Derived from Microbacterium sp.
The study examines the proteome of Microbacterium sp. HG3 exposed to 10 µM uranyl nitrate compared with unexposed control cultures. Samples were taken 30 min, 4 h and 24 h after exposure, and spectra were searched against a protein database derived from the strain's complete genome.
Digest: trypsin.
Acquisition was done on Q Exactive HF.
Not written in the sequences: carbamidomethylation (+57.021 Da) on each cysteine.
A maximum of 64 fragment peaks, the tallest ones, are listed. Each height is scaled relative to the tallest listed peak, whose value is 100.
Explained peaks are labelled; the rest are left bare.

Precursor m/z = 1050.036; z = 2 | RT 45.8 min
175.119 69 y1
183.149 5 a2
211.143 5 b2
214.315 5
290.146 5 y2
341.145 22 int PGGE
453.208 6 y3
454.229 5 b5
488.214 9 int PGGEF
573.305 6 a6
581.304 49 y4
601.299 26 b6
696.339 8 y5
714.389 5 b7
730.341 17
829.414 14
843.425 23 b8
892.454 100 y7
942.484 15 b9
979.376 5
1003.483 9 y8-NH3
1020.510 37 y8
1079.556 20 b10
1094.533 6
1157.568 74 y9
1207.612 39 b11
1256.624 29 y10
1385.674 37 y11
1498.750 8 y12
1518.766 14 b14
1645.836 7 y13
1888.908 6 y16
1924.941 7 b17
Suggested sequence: LPGGEFIEVHQPVDKYDR, 95%
Modifications: none
Chemical formula: C95H143N25O29
Cleavages seen: 13 of 17